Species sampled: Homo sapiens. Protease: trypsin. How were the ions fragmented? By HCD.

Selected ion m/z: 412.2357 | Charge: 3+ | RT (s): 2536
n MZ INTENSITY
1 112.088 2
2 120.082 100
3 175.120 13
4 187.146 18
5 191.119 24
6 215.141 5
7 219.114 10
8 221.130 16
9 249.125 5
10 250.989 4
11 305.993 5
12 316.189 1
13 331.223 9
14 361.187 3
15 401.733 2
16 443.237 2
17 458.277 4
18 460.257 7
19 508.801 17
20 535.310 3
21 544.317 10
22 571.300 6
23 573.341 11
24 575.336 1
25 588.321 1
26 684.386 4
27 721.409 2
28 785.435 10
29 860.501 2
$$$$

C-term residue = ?
That is arginine (R).

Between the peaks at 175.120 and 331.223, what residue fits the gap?
A gap of 156.103 fits arginine (R), residue mass 156.101.

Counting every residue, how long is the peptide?
Number of residues: 10.

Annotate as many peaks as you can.
175.12 is y1 +R, 331.22 is y2 +R, 588.32 is y4 +QE, 401.73 is y6^2 +TL, 458.28 is y7^2 +L, 508.80 is y8^2 +T, 544.32 is y9^2 +A, 219.11 is b2 +FA, 443.24 is y3-NH3, 571.30 is y4-NH3, 684.39 is y5-NH3, 785.44 is y6-NH3, 535.31 is y9-H2O^2, 191.12 is a2, 187.15 is internal TL-CO, 215.14 is internal TL, 316.19 is internal TLT, 112.09 is R-NH3 immonium, 120.08 is F immonium

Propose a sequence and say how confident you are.
FATLTLQERR
Reliability: near certain

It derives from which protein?
Dystrophia myotonica WD repeat-containing protein (DMWD, Q09019), residues 523 to 532.

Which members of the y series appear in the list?
y1, y2, y4, y6, y7, y8 and y9.

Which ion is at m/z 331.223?
For m/z 331.223, the assignment is y2: the last 2 residues (RR), charge 1+.

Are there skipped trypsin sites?
Yes: after R9 (1 in all).